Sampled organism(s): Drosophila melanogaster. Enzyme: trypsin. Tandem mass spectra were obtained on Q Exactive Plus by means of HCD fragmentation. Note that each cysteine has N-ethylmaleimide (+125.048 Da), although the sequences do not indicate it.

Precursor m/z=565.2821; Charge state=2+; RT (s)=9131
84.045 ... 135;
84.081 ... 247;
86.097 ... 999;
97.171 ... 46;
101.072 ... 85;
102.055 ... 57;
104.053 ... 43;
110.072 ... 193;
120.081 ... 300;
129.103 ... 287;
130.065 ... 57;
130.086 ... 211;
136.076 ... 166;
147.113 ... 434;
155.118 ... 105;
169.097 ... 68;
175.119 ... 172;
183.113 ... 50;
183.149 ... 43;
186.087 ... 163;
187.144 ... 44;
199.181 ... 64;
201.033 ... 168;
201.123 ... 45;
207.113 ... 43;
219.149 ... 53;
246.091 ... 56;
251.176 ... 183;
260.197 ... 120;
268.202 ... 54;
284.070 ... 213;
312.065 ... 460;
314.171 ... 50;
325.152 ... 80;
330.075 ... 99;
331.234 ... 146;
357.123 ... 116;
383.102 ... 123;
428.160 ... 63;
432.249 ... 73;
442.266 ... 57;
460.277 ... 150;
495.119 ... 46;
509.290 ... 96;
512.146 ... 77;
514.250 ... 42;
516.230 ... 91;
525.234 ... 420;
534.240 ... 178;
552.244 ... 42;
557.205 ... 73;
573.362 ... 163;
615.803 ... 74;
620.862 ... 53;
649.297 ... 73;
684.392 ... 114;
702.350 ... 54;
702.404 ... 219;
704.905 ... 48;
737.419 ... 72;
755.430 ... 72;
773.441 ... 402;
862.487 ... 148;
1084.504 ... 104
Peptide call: CQAELEALK
Certainty: very high, 99%
Intensity explained: 47%
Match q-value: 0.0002
Protein: Kinesin-like kinetochore motor protein CENP-meta (cmet, Q9NCG0)
Residues: 1332-1340
Protein's organism: Drosophila melanogaster
Precursor neutral mass: 1128.550 Da
Order not shown by the fragments: C1-Q2
Assigned peaks: 147.113 -> y1+, 260.197 -> y2+, 331.234 -> y3+, 460.277 -> y4+, 573.362 -> y5+, 702.404 -> y6+, 773.441 -> y7+, 357.123 -> b2+, 428.160 -> b3+, 557.205 -> b4+, 129.103 -> y1-H2O+, 130.086 -> y1-NH3+, 442.266 -> y4-H2O+, 684.392 -> y6-H2O+, 755.430 -> y7-H2O+, 314.171 -> AEL internal, 84.045 -> imm. E-H2O, 84.081 -> imm. K-NH3, 86.097 -> imm. L/I, 101.072 -> imm. Q, 102.055 -> imm. E